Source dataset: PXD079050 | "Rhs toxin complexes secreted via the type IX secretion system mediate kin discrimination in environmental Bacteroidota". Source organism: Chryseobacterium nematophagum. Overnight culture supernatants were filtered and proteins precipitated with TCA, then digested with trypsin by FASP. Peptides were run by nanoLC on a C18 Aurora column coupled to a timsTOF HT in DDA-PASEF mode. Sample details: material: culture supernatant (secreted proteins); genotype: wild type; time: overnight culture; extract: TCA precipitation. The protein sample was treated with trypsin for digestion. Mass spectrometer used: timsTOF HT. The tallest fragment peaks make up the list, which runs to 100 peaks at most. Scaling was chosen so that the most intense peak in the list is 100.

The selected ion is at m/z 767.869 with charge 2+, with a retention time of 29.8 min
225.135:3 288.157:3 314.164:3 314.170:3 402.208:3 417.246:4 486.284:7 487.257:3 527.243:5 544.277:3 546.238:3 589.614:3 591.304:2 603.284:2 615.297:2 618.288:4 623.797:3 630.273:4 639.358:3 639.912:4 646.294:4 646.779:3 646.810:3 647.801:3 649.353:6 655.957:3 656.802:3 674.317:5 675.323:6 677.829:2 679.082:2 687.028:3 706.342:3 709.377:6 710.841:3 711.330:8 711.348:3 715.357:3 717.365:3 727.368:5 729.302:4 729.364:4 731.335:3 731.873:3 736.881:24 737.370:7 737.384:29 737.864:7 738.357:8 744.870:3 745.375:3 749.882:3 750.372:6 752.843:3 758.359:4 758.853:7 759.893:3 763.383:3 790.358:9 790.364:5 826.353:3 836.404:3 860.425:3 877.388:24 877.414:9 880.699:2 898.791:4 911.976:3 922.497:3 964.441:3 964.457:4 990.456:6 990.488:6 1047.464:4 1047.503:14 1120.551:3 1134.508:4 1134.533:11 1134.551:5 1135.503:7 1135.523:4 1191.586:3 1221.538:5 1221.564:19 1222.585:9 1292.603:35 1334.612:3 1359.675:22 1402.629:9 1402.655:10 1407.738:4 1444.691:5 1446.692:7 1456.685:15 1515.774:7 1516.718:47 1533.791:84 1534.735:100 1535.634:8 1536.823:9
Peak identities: 417.246 is y(3) +IER, 675.323 is y(5) +EE, 790.358 is y(6) +D, 877.388 is y(7) +S, 990.488 is y(8) +L, 1047.503 is y(9) +G, 1134.533 is y(10) +S, 1221.564 is y(11) +S, 1292.603 is y(12) +A, 646.810 is y(12) 2+, 711.330 is y(13) 2+ +Q(+0.98), 314.170 is b(3) +IQ(+0.98)A, 745.375 is b(8), 527.243 is b(6)-H2O, 727.368 is b(8)-H2O, 758.853 is precursor-H2O 2+, 1534.735 is precursor
First choice: IQ(+0.98)ASSGLSDEEIER (0.90) / IQASSGLSDEEIER at M+1 (0.05)
Modifications: deamidation on Q2; Molecular formula: C62H103N17O28; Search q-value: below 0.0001; Species: Chryseobacterium nematophagum; Neutral mass: 1533.723 Da